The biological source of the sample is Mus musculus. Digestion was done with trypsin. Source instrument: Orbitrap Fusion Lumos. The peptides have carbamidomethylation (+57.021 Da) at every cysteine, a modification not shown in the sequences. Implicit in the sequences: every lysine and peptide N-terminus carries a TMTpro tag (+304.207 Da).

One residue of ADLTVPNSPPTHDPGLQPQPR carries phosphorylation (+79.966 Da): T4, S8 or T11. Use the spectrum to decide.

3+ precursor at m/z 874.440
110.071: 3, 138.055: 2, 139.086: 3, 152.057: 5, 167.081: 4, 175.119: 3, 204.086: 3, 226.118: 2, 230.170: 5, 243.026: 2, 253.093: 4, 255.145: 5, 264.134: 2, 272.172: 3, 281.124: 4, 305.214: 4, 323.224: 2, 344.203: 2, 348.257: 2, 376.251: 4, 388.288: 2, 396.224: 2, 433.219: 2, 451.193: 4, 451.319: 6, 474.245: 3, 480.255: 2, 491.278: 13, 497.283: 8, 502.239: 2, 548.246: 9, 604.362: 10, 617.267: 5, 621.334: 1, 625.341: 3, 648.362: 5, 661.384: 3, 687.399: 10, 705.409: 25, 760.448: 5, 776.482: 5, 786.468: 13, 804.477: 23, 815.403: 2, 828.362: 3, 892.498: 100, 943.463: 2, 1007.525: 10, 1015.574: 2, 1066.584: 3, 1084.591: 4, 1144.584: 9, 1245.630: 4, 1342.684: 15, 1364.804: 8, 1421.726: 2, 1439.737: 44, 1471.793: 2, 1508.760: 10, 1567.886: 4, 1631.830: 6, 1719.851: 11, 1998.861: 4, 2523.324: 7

What is seen for y11 at 1245.630, y12 at 1342.684 and y13 at 1439.737 fits S8 and does not fit T11. b4 at 705.409, b5 at 804.477 and b7 at 1015.574 can be explained by S8 but not by T4. The site is S8: ADLTVPNS(ph)PPTHDPGLQPQPR.

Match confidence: 99%
Explained peaks: 110.071 (imm(H)) | 175.119 (y1) | 226.118 (internal QP) | 253.093 (internal HD) | 255.145 (y2-NH3) | 272.172 (y2) | 305.214 (whole tag) | 348.257 (a1) | 376.251 (b1) | 396.224 (internal PGLQ) | 433.219 (internal PPTH) | 451.193 (internal PTHD) | 480.255 (y4-NH3) | 491.278 (b2) | 497.283 (y4) | 548.246 (internal PPTHD) | 604.362 (b3) | 621.334 (internal PGLQPQ) | 625.341 (y5) | 687.399 (b4-H2O) | 705.409 (b4) | 776.482 (a5) | 786.468 (b5-H2O) | 804.477 (b5) | 892.498 (y8) | 1007.525 (y9) | 1015.574 (b7) | 1084.591 (b8-H3PO4) | 1144.584 (y10) | 1245.630 (y11) | 1342.684 (y12) | 1421.726 (y13-H2O) | 1439.737 (y13) | 1508.760 (y14-H3PO4) | 1631.830 (b13-H3PO4) | 1719.851 (y16-H3PO4)